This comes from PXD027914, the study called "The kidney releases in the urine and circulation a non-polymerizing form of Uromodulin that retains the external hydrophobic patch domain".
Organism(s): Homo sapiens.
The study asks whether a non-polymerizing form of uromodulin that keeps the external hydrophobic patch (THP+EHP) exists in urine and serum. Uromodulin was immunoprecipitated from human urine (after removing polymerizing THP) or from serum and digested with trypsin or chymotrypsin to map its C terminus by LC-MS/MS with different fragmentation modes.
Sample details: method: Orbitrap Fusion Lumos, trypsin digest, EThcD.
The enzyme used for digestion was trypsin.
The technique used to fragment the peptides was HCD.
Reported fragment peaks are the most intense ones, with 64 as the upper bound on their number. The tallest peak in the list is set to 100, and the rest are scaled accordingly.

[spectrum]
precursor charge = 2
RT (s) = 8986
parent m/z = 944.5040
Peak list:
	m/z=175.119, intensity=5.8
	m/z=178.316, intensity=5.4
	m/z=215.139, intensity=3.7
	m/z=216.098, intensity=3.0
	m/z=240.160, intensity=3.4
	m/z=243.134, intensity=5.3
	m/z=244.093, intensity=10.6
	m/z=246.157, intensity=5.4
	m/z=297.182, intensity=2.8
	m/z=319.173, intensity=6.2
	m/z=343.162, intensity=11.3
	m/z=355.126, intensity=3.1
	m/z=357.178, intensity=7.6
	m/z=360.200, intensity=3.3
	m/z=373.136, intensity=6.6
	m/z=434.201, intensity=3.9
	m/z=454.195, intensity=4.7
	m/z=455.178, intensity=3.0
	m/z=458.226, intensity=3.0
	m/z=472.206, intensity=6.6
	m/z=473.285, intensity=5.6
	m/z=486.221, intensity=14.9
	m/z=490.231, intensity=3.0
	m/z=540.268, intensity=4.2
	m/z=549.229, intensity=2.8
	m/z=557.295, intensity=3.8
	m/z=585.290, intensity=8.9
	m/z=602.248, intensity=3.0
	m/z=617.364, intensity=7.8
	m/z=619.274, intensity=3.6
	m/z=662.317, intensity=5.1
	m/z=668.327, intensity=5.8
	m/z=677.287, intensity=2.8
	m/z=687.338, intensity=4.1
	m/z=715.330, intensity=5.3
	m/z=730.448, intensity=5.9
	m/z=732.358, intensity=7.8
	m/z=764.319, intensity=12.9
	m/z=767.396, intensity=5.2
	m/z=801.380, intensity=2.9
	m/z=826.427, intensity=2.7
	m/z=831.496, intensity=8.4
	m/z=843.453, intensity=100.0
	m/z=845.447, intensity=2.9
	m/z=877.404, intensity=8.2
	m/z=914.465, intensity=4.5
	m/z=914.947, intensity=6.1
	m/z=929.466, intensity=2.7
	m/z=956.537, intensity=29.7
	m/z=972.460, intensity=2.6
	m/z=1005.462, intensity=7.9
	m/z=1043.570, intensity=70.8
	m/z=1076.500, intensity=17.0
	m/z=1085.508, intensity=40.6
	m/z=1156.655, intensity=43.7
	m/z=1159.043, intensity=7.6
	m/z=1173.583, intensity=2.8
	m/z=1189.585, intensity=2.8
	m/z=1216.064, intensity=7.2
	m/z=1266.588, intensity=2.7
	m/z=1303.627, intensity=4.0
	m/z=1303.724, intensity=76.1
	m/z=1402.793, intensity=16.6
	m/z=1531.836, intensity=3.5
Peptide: IENEVFLSLPC[Carbamidomethyl]ILNAR (prob. 99%)
PTMs: carbamidomethylation on C11 | Chemical formula: C84H138N22O25S | Calculated monoisotopic mass: 1886.9924 Da | Matched intensity: 69% | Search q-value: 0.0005 | From protein: L-lactate dehydrogenase B chain (LDHB, P07195) | Protein positions: 284-299 | Species: Homo sapiens | Neutral mass: 1886.993 Da | Cleavage: one end was not made by the enzyme | Residues whose order the peaks leave open: I1-E2, P10-I12
Fragment annotation: 843.45 [y7]; 1303.72 [y11]; 1043.57 [y9]; 1156.66 [y10]; 956.54 [y8]; 1402.79 [y12]; 486.22 [b4]; 343.16 [internal NEV]; 244.09 [internal EN]; 585.29 [b5]; 732.36 [b6]; 357.18 [b3]; 373.14 [internal ENE]; 472.21 [internal ENEV]; 175.12 [y1]; 473.29 [y4]; 246.16 [y2]; 243.13 [b2]; 715.33 [b6-NH3]; 914.47 [b8-H2O]; 557.30 [a5]; 215.14 [a2]; 1531.84 [y13]; 360.20 [y3]; 355.13 [internal ENE-H2O]; 458.23 [a4]; 490.23 [internal NEVF]; 216.10 [internal EN-CO]; 845.45 [b7]; 826.43 [y7-NH3]